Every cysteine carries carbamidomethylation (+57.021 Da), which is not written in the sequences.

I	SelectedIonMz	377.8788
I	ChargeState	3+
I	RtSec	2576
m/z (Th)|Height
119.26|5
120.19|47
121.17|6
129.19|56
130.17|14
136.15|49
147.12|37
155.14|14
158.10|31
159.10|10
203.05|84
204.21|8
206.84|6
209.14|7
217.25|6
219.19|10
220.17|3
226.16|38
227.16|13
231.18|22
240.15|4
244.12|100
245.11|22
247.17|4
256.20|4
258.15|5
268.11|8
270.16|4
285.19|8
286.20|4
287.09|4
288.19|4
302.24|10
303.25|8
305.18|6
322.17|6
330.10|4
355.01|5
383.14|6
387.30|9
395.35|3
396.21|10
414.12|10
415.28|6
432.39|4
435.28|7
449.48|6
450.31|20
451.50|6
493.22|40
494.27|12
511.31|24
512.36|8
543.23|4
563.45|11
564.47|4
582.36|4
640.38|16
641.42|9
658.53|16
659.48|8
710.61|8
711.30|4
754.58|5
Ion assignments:
* 147.12 = y(1)
* 244.12 = y(2)
* 754.58 = y(7)
* 231.18 = b(2)
* 387.30 = b(7)^2+
* 493.22 = b(9)^2+
* 129.19 = y(1)-18
* 226.16 = y(2)-18
* 640.38 = y(6)-17
* 203.05 = a(2)
* 120.19 = F immonium
* 641.42 = y(6)-17 M+1
Top candidate: MVFPGIKDPK
ID confidence: fair, 80%
Also possible: other [speculative, 20%]
Measured neutral mass: 1130.615 Da

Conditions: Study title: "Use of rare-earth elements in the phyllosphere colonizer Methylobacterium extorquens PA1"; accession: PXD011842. Species: Methylorubrum extorquens PA1. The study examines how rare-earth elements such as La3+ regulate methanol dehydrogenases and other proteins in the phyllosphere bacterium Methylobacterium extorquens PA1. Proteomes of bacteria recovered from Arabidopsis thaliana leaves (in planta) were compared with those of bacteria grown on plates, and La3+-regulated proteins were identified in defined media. The digesting enzyme was trypsin. Fragmentation by HCD; spectra measured on Orbitrap Fusion. Low-resolution MS/MS; allow 0.5 m/z on fragment masses.